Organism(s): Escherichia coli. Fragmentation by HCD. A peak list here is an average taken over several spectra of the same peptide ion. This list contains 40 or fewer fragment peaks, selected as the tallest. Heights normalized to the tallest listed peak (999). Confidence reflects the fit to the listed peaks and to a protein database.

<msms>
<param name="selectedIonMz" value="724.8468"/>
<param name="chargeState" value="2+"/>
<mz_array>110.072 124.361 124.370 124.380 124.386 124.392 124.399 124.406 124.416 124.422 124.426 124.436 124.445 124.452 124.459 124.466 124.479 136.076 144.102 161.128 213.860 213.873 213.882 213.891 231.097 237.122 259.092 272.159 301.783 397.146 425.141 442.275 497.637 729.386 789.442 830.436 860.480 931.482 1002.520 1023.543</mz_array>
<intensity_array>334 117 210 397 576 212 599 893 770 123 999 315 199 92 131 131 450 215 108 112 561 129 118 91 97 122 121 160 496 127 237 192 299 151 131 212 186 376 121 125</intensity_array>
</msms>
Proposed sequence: EETSATTTADLGPR
Match probability: 90%
Modifications: none | Share of listed intensity explained: 12% | Organism: Escherichia coli | Order not shown by the fragments: T3-S4, T8-D10, L11-R14
Fragment matches: 442.275 [y4], 729.386 [y7], 830.436 [y8], 931.482 [y9], 1002.520 [y10], 259.092 [b2], 231.097 [a2]